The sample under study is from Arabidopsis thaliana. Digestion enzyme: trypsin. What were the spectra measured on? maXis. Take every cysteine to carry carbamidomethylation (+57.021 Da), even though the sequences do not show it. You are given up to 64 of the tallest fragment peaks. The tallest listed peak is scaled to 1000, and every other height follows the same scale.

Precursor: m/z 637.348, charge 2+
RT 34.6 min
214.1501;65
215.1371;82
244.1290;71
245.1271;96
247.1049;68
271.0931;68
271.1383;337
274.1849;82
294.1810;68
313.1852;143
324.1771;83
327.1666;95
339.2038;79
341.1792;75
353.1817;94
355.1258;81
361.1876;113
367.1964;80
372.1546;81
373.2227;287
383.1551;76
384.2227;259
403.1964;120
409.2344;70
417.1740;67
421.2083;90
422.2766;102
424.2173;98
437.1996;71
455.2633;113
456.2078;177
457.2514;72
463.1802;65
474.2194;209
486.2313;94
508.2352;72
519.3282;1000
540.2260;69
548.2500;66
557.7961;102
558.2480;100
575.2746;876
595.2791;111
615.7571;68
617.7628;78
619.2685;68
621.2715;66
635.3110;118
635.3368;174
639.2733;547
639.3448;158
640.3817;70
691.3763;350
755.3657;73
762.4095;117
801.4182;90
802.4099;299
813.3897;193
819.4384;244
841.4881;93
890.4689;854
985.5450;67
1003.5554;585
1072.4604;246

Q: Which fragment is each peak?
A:
m/z 422.2766: y3+ +FKK
m/z 519.3282: y4+ +P
m/z 691.3763: y6+ +GD
m/z 819.4384: y7+ +Q
m/z 890.4689: y8+ +A
m/z 1003.5554: y9+ +L
m/z 271.1383: b3+ +AAQ
m/z 384.2227: b4+ +L
m/z 455.2633: b5+ +A
m/z 755.3657: b8+ +QGD
m/z 801.4182: y7-H2O+
m/z 802.4099: y7-NH3+
m/z 985.5450: y9-H2O+
m/z 557.7961: y10-NH3++
m/z 367.1964: b4-NH3+
m/z 245.1271: int. PF
m/z 313.1852: int. AQL
m/z 373.2227: int. PFK
m/z 417.1740: int. GDPF

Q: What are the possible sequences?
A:
- AAQLAQGDPFKK, probability 99%

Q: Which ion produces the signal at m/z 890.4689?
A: m/z 890.4689 is labelled y8+, which refers to the last 8 residues (AQGDPFKK), charge 1+.